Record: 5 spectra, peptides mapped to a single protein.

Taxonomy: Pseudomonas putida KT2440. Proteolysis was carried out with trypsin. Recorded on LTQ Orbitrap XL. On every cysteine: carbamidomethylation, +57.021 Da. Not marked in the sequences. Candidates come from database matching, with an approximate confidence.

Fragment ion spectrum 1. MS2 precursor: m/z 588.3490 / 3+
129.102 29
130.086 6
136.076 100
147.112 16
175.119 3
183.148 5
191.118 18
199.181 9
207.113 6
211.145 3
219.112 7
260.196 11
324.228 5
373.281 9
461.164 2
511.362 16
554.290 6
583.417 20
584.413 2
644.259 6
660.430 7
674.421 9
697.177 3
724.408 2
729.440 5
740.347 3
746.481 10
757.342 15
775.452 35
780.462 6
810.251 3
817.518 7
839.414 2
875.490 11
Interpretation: KVVLAYSGGLDTSVILK (confident, 99%)
Assigned peaks:
- 129.102: y_1-18
- 130.086: y_1-17
- 136.076: imm Y
- 147.112: y_1
- 211.145: b_2-17
- 260.196: y_2
- 373.281: y_3
- 511.362: b_5
- 660.430: y_6
- 674.421: b_6
- 775.452: y_7
- 875.490: b_9

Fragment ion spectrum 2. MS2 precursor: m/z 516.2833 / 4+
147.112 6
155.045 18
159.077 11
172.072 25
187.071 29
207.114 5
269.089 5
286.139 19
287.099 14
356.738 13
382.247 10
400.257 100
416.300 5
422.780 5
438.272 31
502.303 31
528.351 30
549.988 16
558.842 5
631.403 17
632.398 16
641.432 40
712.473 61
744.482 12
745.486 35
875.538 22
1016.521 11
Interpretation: GNDQVRFELGAYALKPGVK (confident, 99%)
Assigned peaks:
- 147.112: y_1
- 155.045: b_2-17
- 172.072: b_2
- 269.089: b_3-18
- 287.099: b_3
- 356.738: y_7^2
- 382.247: y_4-18
- 400.257: y_4
- 438.272: y_8^2
- 502.303: y_10^2
- 528.351: y_5
- 549.988: y_15^3
- 558.842: y_11^2
- 641.432: y_6
- 712.473: y_7
- 875.538: y_8

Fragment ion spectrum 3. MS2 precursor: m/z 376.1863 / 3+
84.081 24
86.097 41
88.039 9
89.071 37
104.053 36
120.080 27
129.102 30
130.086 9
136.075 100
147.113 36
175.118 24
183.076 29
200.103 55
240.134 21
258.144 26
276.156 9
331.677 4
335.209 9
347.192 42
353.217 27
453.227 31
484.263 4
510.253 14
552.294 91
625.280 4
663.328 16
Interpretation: EKLMDYAEK (confident, 99%)
Assigned peaks:
- 84.081: imm K-17
- 86.097: imm L/I
- 88.039: imm D
- 104.053: imm M
- 129.102: y_1-18
- 130.086: y_1-17
- 136.075: imm Y
- 147.113: y_1
- 240.134: b_2-18
- 258.144: b_2
- 276.156: y_2
- 347.192: y_3
- 353.217: b_3-18
- 484.263: b_4-18
- 510.253: y_4
- 625.280: y_5

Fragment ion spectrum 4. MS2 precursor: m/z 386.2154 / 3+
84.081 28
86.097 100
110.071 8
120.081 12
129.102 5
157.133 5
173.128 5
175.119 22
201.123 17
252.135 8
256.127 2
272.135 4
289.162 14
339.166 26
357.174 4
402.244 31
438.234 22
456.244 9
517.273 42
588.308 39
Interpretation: SPATVLADLNR (confident, 99%)
Assigned peaks:
- 86.097: imm L/I
- 173.128: internal TV-28
- 175.119: y_1
- 201.123: internal TV
- 256.127: b_3
- 272.135: y_2-17
- 289.162: y_2
- 339.166: b_4-18
- 357.174: b_4
- 402.244: y_3
- 438.234: b_5-18
- 456.244: b_5
- 517.273: y_4
- 588.308: y_5

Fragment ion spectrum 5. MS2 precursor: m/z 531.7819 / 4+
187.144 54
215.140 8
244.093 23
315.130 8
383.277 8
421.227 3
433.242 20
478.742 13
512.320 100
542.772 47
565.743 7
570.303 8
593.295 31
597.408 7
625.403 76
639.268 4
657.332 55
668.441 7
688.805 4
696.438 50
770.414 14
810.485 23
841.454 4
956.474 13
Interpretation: RLIEIANETGADAISHGATGK (confident, 99%)
Assigned peaks:
- 244.093: internal NE
- 315.130: internal ANE
- 383.277: b_3
- 421.227: y_9^2
- 433.242: y_5
- 478.742: y_10^2
- 512.320: b_4
- 542.772: y_12^2
- 570.303: y_6
- 593.295: y_13^2
- 597.408: a_5
- 625.403: b_5
- 657.332: y_7
- 668.441: a_6
- 696.438: b_6
- 770.414: y_8
- 810.485: b_7
- 841.454: y_9
- 956.474: y_10

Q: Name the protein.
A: Argininosuccinate synthase (argG, P59604).

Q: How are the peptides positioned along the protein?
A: KVVLAYSGGLDTSVILK (6-22), RLIEIANETGADAISHGATGK (102-122), GNDQVRFELGAYALKPGVK (123-141), EKLMDYAEK (155-163), SPATVLADLNR (240-250).

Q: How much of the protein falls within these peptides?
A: The peptides include 77 of the 405 residues of the protein (19%).